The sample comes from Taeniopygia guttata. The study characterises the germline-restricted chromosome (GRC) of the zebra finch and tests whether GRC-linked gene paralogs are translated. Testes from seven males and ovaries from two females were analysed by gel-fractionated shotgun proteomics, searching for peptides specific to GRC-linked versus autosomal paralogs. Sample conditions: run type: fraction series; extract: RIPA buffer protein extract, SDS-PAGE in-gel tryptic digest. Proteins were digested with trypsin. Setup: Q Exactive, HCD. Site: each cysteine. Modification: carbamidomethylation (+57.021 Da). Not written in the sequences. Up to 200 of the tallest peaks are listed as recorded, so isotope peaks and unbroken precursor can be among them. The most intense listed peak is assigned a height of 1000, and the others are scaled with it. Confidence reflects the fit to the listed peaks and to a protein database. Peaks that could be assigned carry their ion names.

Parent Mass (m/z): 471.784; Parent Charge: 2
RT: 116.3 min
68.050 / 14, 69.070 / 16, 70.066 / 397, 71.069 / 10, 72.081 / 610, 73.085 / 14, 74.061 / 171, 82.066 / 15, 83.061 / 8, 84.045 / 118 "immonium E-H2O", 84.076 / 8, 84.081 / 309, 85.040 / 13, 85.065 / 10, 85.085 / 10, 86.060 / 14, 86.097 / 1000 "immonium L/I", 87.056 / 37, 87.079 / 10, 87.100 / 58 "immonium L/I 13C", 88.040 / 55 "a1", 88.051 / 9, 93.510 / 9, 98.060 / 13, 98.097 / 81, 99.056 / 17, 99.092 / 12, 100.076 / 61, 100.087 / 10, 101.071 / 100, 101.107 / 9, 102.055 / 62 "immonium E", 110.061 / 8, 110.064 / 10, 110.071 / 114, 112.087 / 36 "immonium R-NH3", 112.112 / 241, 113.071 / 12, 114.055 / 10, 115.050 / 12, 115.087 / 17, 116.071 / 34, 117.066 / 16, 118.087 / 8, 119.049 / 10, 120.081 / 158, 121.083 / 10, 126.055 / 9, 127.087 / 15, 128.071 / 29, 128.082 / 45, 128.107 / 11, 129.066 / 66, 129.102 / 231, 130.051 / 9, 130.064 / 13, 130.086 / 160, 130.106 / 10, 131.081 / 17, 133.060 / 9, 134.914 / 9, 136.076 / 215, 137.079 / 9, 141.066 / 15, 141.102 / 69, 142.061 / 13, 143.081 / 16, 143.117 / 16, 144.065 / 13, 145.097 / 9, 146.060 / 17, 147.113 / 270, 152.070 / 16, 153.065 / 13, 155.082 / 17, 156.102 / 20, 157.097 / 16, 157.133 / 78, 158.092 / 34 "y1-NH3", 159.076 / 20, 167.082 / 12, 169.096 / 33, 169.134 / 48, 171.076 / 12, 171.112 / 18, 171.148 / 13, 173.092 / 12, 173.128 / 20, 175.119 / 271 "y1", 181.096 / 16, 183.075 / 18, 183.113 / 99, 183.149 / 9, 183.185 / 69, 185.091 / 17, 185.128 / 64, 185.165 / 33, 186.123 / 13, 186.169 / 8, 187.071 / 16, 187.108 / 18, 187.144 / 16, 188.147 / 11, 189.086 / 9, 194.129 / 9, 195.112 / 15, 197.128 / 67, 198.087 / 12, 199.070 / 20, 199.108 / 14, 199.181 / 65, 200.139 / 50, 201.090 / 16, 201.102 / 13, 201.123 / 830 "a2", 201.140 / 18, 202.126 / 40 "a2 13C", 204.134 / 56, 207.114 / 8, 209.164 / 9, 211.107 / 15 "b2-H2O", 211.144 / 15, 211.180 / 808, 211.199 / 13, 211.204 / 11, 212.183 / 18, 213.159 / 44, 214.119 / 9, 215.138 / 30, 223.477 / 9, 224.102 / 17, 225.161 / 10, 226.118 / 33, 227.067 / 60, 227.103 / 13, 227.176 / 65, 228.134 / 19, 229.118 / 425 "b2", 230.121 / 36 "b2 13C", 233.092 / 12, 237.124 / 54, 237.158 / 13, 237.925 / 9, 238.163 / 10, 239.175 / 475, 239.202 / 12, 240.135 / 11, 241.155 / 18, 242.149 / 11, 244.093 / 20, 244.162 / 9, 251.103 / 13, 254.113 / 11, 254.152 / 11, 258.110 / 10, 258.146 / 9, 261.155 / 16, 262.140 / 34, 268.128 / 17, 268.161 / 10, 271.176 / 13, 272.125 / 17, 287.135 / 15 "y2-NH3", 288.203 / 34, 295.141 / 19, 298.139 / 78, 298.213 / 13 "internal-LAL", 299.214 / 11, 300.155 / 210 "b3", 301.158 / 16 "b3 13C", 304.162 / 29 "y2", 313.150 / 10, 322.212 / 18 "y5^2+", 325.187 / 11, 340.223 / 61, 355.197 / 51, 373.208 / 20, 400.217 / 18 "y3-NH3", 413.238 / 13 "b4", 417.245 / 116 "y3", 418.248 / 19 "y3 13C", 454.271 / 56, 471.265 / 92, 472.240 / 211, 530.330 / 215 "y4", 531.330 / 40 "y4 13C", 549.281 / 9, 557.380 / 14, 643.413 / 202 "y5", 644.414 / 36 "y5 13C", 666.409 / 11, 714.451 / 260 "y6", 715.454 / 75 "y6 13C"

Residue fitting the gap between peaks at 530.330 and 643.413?
Gap: 113.083 | Match: leucine or isoleucine (L/I) | Residue mass: 113.084

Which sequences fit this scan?
N[+0.9840]LALIIER
Confidence: 0.99
Also possible: none close